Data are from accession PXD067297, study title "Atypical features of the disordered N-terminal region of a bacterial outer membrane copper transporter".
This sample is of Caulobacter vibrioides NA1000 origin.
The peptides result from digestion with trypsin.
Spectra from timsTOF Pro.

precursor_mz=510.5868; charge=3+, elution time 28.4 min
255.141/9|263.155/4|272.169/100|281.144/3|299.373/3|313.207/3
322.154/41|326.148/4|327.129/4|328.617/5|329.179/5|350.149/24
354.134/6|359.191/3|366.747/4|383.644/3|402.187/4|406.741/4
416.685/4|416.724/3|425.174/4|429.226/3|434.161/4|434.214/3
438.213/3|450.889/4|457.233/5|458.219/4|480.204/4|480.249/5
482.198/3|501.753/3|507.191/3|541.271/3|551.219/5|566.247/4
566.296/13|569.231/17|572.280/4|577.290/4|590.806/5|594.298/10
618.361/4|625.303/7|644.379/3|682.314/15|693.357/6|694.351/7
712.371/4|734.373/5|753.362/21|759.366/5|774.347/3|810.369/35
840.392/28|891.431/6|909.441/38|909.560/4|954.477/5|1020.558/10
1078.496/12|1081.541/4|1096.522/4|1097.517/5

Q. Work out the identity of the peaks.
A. [(272.169, "y2"), (625.303, "y5"), (753.362, "y7"), (840.392, "y8"), (1081.541, "y11"), (541.271, "y11^2+"), (590.806, "y12^2+"), (350.149, "b2"), (572.280, "b11^2+"), (255.141, "y2-17"), (322.154, "a2"), (329.179, "GALS internal"), (425.174, "AHTD internal")]

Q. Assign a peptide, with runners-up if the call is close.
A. YWVGALSGAHTDPR
P(correct): 99%
Other candidates: none